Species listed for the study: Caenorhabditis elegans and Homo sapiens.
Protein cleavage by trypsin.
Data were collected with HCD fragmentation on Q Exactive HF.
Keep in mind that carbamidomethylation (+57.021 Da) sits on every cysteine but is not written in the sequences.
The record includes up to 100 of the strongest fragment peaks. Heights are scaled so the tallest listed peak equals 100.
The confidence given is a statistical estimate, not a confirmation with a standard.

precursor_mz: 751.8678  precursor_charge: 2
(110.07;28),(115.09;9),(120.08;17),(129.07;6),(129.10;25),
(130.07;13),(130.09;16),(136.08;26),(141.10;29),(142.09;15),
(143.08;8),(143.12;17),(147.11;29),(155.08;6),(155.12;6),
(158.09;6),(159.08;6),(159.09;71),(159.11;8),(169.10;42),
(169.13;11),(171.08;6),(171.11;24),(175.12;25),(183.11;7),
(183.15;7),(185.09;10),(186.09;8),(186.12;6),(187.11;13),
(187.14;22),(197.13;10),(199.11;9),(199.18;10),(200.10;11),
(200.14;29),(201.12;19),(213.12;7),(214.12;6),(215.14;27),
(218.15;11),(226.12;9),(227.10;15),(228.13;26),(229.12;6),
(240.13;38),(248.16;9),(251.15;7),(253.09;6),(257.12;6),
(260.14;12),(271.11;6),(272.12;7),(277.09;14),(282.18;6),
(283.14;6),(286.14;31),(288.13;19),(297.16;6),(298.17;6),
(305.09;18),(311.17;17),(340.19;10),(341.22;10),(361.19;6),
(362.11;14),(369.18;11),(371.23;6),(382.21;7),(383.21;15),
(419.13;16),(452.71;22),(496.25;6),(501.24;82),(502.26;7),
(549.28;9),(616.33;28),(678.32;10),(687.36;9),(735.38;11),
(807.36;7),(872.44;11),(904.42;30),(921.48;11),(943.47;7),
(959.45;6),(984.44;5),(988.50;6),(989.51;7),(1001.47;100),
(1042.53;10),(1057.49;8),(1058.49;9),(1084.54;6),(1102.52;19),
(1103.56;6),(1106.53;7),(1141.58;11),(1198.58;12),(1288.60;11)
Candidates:
  ITWTPPEESTWR [confident, 99%]
Monoisotopic mass: 1501.7201 Da
Species: Caenorhabditis elegans
Neutral mass: 1501.721 Da
Peak identities:
y1+	175.12
y4+	549.28
y5+	678.32
y6+	807.36
y7+	904.42
y7++	452.71
y8+	1001.47
y8++	501.24
y9+	1102.52
y10+	1288.60
b2+	215.14
b4+	502.26
y1-NH3+	158.09
y8-NH3+	984.44
b2-H2O+	197.13
b3-H2O+	383.21
a2+	187.14
W immonium	159.09